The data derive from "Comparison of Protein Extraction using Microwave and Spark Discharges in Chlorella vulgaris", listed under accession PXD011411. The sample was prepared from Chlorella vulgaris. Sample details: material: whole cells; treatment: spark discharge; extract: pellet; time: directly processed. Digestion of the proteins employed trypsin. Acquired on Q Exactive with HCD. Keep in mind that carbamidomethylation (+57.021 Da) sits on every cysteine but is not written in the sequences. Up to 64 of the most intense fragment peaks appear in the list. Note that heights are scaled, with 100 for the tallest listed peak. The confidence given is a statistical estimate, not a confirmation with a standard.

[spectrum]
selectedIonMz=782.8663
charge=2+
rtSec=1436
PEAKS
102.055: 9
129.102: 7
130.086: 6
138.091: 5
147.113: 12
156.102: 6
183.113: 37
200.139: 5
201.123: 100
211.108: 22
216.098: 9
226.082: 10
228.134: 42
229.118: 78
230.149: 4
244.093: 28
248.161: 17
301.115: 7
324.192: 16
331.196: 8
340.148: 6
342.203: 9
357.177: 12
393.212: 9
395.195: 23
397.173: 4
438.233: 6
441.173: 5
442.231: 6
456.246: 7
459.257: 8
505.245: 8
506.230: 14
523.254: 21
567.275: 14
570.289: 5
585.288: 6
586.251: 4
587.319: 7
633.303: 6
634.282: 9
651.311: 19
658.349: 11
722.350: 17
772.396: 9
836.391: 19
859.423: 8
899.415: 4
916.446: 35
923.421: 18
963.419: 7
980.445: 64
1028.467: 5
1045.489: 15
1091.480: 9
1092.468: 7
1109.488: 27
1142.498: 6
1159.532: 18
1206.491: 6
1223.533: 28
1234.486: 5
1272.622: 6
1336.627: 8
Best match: EVLNEGSNAQQM(ox)TK
Chance of being right: 99%
Chemical formula: C62H105N19O26S | Monoisotopic mass: 1563.7199 Da | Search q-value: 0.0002 | Protein match: Uncharacterized protein (D9Q98_008985, A0A9D4TGZ0) | Location: 11-24 | Residues whose order the peaks leave open: E1-V2
Identified fragments: y1 at 147.113, y2 at 248.161, y3 at 395.195, y4 at 523.254, y5 at 651.311, y6 at 722.350, y7 at 836.391, y8 at 923.421, y9 at 980.445, y10 at 1109.488, y11 at 1223.533, y12 at 1336.627, b2 at 229.118, b3 at 342.203, b4 at 456.246, b5 at 585.288, y1-H2O at 129.102, y1-NH3 at 130.086, y2-H2O at 230.149, y3-CH4SO at 331.196, y4-CH4SO at 459.257, y4-H2O at 505.245, y4-NH3 at 506.230, y5-CH4SO at 587.319, y5-H2O at 633.303, y5-NH3 at 634.282, y6-CH4SO at 658.349, y7-CH4SO at 772.396, y8-CH4SO at 859.423, y9-CH4SO at 916.446, y9-NH3 at 963.419, y10-CH4SO at 1045.489, y10-H2O at 1091.480, y10-NH3 at 1092.468, y11-CH4SO at 1159.532, y12-CH4SO at 1272.622, b2-H2O at 211.108, b3-H2O at 324.192, b4-H2O at 438.233, b5-H2O at 567.275, a1 at 102.055, a2 at 201.123, LN-CO internal at 200.139, NE-CO internal at 216.098, NE-H2O internal at 226.082, LN internal at 228.134, NE internal at 244.093, NEG internal at 301.115, LNE internal at 357.177